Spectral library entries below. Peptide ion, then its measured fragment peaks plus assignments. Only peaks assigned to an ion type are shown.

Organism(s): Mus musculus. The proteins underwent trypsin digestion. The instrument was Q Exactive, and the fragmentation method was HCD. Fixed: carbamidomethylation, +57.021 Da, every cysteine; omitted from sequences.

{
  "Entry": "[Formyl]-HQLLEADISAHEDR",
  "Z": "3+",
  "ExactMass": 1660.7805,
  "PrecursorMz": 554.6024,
  "mz": [159.0766, 166.0609, 173.1284, 175.1191, 183.1130, 201.1233, 215.1388, 242.1497, 243.1339, 266.1252, 267.1071, 276.1094, 278.6280, 290.1451, 294.1195, 296.1335, 379.2108, 389.1870, 407.2042, 419.1874, 492.2917, 520.2853, 556.2473, 627.2850, 649.3347, 714.3143, 817.3792, 818.3660, 827.4045, 835.3994, 942.4217, 1013.4692, 1142.5072, 1255.6014],
  "int": [68, 684, 87, 869, 70, 304, 129, 64, 257, 251, 59, 266, 81, 333, 999, 56, 87, 77, 554, 356, 83, 215, 485, 296, 80, 942, 113, 68, 122, 67, 115, 119, 116, 87],
  "ion": ["int. SA", "b1", "int. IS-CO", "y1", "int. IS-H2O", "int. IS", "int. LE-CO", "int. QL", "int. LE", "a2", "int. HE", "b2-H2O", "y4^2+", "y2", "b2", "int. SAH", "a3", "b3-H2O", "b3", "y3", "a4", "b4", "y4", "y5", "b5", "y6", "b7-H2O", "b7-NH3", "y7", "b7", "y8", "y9", "y10", "y11"]
}
ID confidence: fairly confident

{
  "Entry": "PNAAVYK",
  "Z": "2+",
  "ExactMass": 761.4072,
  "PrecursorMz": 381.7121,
  "mz": [158.0927, 184.1083, 186.0873, 195.0762, 212.1030, 235.1433, 242.1514, 257.1241, 263.1378, 283.1397, 292.1654, 310.1761, 326.1834, 337.1501, 354.1780, 356.1918, 409.2442, 436.2196, 453.2466, 480.2817, 551.3203, 648.3345, 665.3618],
  "int": [27, 159, 437, 47, 600, 93, 201, 849, 31, 479, 157, 999, 47, 270, 480, 275, 185, 53, 113, 133, 199, 139, 317],
  "ion": ["int. NA-CO", "a2", "int. NA", "b2-NH3", "b2", "int. VY-CO", "int. AAV", "int. NAA", "int. VY", "b3", "y2-H2O", "y2", "a4", "b4-NH3", "b4", "int. NAAV", "y3", "b5-NH3", "b5", "y4", "y5", "y6-NH3", "y6"]
}
ID confidence: confident